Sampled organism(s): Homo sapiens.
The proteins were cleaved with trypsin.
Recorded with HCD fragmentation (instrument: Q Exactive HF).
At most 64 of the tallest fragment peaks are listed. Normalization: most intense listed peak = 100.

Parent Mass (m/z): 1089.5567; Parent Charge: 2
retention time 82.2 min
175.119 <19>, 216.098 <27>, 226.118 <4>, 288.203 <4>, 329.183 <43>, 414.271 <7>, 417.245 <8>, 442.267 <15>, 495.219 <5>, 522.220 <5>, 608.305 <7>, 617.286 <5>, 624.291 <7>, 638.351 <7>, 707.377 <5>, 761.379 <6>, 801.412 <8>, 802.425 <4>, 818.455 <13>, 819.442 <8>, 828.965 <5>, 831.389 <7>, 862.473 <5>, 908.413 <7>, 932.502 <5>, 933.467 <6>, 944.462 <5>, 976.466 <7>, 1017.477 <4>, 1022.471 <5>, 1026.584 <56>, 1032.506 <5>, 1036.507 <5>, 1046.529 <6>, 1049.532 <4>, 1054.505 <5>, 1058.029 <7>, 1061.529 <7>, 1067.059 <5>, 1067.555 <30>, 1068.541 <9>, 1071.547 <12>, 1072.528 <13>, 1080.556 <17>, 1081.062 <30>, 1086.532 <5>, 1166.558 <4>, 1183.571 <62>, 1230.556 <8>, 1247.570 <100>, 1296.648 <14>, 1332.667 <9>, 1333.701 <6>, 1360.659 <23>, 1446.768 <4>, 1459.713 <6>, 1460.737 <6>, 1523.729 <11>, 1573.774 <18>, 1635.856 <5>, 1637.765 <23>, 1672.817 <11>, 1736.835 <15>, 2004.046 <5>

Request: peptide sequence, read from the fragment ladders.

Precursor at m/z 1089.5567 and 2+, hence neutral mass 2177.099 Da.

y ladder, starting at 19.018 for water plus a proton, read from the C-terminus:
y1 175.119: +156.101 = R
y2 288.203: +113.084 = L/I
y3 417.245: +129.042 = E
y? 761.379: +344.134 = an unread stretch
y? 908.413: +147.034 = M(+15.99)
y? 1022.471: +114.058 = N
y? 1247.570: +225.099 = possibly P + Q
y? 1360.659: +113.089 = L/I
y? 1523.729: +163.070 = Y
y? 1637.765: +114.036 = N
y? 1736.835: +99.070 = V
Subtracting the last y ion from MH+: 441.27 = an unread stretch

For the b series, read from the N-terminus and start from a proton (1.007):
b2 216.098: +215.091 = possibly N + T, or Q + S
b3 329.183: +113.085 = L/I
b4 442.267: +113.084 = L/I
b? 818.455: +376.188 = an unread stretch

Together the steps give {215.091}LLVNYL{225.099}NM[Oxidation]{344.134}ELR, with each open stretch written as its mass. Any L could be I.

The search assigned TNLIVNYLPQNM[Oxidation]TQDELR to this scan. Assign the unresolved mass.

- TN: calculated 215.091, observed 215.091
- PQ: calculated 225.111, observed 225.099
- TQD: calculated 344.133, observed 344.134
Whole peptide: calculated 2177.079 Da, measured 2177.099.

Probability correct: 99%
What each peak is: 175.119 = y1; 216.098 = b2; 226.118 = int. PQ; 288.203 = y2; 329.183 = b3; 414.271 = a4; 417.245 = y3; 442.267 = b4; 624.291 = y10^2; 638.351 = b6-NH3; 761.379 = y6; 801.412 = b7-NH3; 818.455 = b7; 908.413 = y7; 1022.471 = y8; 1080.556 = p-H2O^2; 1081.062 = p-H2O^2 iso1; 1183.571 = y10-CH4SO; 1230.556 = y10-NH3; 1247.570 = y10; 1360.659 = y11; 1523.729 = y12; 1573.774 = y13-CH4SO; 1637.765 = y13; 1736.835 = y14